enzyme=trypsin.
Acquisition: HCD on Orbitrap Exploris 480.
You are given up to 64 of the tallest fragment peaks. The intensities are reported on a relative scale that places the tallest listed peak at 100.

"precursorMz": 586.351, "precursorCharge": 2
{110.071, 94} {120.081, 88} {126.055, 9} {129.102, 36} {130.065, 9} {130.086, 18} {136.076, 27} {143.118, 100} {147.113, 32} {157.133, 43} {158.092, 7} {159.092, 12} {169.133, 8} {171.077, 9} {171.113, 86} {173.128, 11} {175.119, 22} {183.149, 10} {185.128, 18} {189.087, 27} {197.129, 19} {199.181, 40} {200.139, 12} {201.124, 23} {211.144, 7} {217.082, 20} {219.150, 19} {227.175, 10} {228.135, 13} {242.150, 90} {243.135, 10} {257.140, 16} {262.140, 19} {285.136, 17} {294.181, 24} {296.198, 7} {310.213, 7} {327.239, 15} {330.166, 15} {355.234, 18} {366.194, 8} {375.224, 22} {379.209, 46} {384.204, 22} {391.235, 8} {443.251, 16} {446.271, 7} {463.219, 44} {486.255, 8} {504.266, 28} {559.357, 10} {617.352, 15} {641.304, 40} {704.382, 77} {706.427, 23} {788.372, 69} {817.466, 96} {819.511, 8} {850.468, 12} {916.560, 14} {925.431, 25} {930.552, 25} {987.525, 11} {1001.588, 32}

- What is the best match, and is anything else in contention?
  GLAILSIELDK
Confidence in the match: 0.99

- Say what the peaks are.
  143.118: a2; 817.466: y7; 242.150: b3; 171.113: b2; 704.382: y6; 129.102: y1-H2O; 147.113: y1; 1001.588: y9; 504.266: y4; 930.552: y8; 375.224: y3; 262.140: y2; 130.086: y1-NH3; 355.234: b4; 443.251: LSIE internal; 330.166: SIE internal; 617.352: y5; 327.239: a4; 486.255: y4-H2O

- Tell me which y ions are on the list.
  y1, y2, y3, y4, y5, y6, y7, y8 and y9.